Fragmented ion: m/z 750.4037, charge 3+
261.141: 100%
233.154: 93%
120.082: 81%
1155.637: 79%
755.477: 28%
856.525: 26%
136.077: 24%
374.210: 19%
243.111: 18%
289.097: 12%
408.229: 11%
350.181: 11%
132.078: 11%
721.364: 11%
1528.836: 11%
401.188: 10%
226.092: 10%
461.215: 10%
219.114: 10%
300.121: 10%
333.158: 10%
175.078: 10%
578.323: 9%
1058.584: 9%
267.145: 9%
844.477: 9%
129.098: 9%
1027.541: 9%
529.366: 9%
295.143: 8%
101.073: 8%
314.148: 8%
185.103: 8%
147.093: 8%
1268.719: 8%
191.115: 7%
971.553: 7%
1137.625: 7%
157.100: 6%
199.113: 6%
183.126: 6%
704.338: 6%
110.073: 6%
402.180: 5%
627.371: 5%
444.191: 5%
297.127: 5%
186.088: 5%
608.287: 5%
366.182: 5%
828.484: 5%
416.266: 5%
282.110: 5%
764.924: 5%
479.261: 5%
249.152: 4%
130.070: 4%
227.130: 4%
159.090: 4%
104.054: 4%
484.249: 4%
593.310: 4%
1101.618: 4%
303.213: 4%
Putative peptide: IFFANQPYLPSDTPELLRK, 0.99
Error: +0.0 ppm
Matched intensity: 46%
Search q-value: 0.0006
Interpreted peaks:
120.082  imm F
136.077  imm Y
282.110  internal PSD-H2O
300.121  internal PSD
303.213  y2
314.148  internal ANQ
333.158  internal FAN
366.182  internal FFA
374.210  internal PYL
408.229  b3
461.215  internal FANQ
479.261  b4
578.323  y10^2
593.310  b5
704.338  b6-NH3
721.364  b6
755.477  y6
764.924  y13^2
856.525  y7
971.553  y8
1058.584  y9
1137.625  y10-H2O
1155.637  y10
1268.719  y11
1528.836  y13

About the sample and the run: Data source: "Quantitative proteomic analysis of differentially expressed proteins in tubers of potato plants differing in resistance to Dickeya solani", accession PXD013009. The origin of the sample is Solanum tuberosum. Sample conditions: material: tuber tissue. The sample was digested using trypsin. These spectra were measured on Q Exactive.